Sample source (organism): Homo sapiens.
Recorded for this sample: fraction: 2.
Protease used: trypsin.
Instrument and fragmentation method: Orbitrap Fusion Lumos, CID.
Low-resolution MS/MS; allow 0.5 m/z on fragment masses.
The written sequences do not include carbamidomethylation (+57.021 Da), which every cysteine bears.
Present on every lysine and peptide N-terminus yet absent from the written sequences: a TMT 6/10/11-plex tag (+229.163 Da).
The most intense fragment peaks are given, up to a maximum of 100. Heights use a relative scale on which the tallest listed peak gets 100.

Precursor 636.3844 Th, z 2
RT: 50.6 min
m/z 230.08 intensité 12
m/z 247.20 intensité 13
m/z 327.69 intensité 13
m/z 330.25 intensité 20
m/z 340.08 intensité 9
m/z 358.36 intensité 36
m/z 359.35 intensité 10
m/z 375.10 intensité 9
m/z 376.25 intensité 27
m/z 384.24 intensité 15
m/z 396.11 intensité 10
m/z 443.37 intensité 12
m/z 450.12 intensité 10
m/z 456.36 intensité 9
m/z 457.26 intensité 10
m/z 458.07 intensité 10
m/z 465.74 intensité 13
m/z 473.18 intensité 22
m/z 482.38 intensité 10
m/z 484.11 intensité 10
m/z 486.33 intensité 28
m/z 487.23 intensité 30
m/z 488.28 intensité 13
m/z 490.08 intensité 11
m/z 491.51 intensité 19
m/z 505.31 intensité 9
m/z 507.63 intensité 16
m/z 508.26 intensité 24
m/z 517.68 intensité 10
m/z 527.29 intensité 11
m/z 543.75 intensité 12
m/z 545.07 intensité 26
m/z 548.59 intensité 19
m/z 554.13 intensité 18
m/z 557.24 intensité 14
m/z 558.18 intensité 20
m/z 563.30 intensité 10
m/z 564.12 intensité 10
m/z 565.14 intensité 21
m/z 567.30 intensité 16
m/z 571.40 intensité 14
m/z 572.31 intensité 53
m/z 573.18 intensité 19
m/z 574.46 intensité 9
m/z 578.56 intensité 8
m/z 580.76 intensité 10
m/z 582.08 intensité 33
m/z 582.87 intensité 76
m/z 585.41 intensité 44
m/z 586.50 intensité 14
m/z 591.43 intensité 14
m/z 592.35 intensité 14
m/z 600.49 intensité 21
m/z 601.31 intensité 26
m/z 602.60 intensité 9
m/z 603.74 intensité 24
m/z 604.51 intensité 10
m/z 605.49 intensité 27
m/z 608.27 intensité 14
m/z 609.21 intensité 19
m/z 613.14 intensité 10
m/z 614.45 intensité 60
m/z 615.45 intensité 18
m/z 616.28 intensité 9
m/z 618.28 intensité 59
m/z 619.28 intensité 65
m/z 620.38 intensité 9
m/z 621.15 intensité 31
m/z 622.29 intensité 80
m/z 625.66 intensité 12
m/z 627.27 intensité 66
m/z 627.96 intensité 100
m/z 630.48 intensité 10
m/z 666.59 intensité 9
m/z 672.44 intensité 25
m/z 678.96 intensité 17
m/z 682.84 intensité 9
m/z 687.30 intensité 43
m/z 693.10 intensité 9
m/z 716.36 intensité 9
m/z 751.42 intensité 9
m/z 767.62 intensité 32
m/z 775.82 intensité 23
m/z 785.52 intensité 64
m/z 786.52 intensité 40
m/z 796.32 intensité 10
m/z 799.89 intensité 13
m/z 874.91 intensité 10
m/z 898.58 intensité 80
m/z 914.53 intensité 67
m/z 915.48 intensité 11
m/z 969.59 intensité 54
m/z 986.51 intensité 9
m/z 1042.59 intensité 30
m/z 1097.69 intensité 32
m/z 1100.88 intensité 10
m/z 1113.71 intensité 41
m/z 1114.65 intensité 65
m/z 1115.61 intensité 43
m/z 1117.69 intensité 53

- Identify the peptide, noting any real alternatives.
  {"QQVSLLAQR": "high"}

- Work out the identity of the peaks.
  a_1+: 330.25
b_1+: 358.36
b_1+ isotope: 359.35
b_2+: 486.33
y_4+: 487.23
y_4+ isotope: 488.28
b_3-H2O+: 567.30
b_3+: 585.41
b_3+ isotope: 586.50
y_5+: 600.49
p-H2O++: 627.27
b_4+: 672.44
y_6+: 687.30
b_5+: 785.52
y_7+: 786.52
b_6+: 898.58
y_8+: 914.53
y_8+ isotope: 915.48
b_7+: 969.59
b_8+: 1097.69

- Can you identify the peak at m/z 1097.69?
  The peak at m/z 1097.69 comes from b_8+, that is, the first 8 residues (QQVSLLAQ), charge 1+.

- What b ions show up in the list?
  b1, b2, b3, b4, b5, b6, b7 and b8.